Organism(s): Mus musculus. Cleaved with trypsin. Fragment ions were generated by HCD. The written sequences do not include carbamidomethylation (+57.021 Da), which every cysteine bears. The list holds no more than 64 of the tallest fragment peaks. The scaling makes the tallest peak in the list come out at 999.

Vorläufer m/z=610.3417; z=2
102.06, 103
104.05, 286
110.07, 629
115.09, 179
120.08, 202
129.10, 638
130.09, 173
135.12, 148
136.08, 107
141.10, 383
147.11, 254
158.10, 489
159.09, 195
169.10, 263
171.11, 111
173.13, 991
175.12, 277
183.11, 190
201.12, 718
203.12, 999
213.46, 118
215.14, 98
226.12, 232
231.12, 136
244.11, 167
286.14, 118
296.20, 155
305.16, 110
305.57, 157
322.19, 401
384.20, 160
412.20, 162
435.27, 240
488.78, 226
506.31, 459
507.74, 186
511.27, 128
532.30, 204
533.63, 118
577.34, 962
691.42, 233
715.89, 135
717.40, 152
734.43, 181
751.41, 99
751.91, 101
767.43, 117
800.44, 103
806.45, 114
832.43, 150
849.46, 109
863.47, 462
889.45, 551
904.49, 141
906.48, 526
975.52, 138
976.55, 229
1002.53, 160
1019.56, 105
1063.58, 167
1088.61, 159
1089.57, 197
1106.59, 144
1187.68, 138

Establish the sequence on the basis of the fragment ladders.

A neutral mass of 1218.669 Da follows from the precursor at m/z 610.3417 with charge 2+.

The y series goes from the C-terminus, and its starting value is water plus a proton (19.018):
y1 175.12: +156.10 = R
y2 322.19: +147.07 = F
y3 435.27: +113.08 = L/I
y4 506.31: +71.04 = A
y5 577.34: +71.03 = A
y6 734.43: +157.09 = R(+0.98)
y7 849.46: +115.03 = D
y8 906.48: +57.02 = G
y9 1019.56: +113.08 = L/I
y10 1106.59: +87.03 = S
Mass difference, last y ion to MH+: 113.09 = L/I

Match: ISLGDR(cit)AAIFR, calculated mass 1218.672 Da. The steps do not tell L from I, so the letters chosen there are not shown by the ladders.

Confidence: 90%
Fragment ions: 120.08 is imm(F); 171.11 is int(LG); 173.13 is a2; 175.12 is y1; 183.11 is b2-H2O; 201.12 is b2; 286.14 is int(LGD); 296.20 is b3-H2O; 305.16 is y2-NH3; 322.19 is y2; 384.20 is b8-H2O^2+; 435.27 is y3; 506.31 is y4; 577.34 is y5; 717.40 is y6-NH3; 734.43 is y6; 832.43 is y7-NH3; 849.46 is y7; 889.45 is y8-NH3; 906.48 is y8; 1002.53 is y9-NH3; 1019.56 is y9; 1089.57 is y10-NH3; 1106.59 is y10